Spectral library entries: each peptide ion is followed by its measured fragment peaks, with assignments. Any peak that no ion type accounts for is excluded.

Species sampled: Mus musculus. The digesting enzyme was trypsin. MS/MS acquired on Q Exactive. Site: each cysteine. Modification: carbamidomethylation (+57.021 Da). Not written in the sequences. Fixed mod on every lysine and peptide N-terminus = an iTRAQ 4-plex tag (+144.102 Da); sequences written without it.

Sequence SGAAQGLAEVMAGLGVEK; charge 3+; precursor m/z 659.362
102.055	13	immonium E
104.053	12	immonium M
145.108	23	whole tag
201.087	17	internal AE
229.118	16	internal EV
291.215	100	y1
402.248	17	y2-H2O
420.257	37	y2
431.238	14	b4
519.327	14	y3
559.297	13	b5
576.348	60	y4
616.318	55	b6
689.432	11	y5
729.403	35	b7
746.455	42	y6
800.439	32	b8
817.492	26	y7
929.482	92	b9
948.533	17	y8
1028.550	26	b10
Estimated confidence: very high, 99%